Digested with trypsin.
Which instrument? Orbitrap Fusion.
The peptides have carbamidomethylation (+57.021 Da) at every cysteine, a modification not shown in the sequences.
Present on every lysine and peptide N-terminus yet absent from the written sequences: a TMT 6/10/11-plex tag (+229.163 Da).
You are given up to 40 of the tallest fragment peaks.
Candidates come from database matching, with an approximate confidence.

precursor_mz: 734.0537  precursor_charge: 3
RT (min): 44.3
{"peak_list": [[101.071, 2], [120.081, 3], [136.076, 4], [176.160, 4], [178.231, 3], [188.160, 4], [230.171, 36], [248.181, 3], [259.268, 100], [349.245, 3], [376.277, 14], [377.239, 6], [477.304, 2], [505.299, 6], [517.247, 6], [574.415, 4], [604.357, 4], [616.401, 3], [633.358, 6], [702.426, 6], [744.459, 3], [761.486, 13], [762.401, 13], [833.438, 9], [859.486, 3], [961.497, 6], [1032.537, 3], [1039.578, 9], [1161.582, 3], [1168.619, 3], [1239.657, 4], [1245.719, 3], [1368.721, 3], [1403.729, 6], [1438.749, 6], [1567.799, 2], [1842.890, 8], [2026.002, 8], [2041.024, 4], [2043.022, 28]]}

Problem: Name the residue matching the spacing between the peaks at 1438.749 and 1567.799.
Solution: The residue matching the gap of 129.050 is glutamate (E), residue mass 129.043.

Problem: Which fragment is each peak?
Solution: y1 +K = 376.277, y4 +QTR = 761.486, y6 +YD = 1039.578, y7 +E = 1168.619, y8 +A = 1239.657, y10 +AQ = 1438.749, y11 +E = 1567.799, b1 +F = 377.239, b2 +Q = 505.299, b3 +Q = 633.358, b4 +E = 762.401, b5 +A = 833.438, b6 +Q = 961.497, b7 +A = 1032.537, b8 +E = 1161.582, y3-NH3 = 616.401, y4-NH3 = 744.459, y5-NH3 = 859.486, a1 = 349.245, a2 = 477.304, immonium Q = 101.071, immonium F = 120.081, immonium Y = 136.076, cleaved tag = 230.171

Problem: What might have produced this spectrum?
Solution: FQQEAQAEYDQTRK
Probability: 0.99

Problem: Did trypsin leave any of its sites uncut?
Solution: 1, namely after R13.

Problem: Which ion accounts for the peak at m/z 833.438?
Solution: m/z 833.438: b5, the first 5 residues (FQQEA), charge 1+.

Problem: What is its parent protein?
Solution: Peptide chain release factor 1 (prfA, P45872), residues 280 to 293.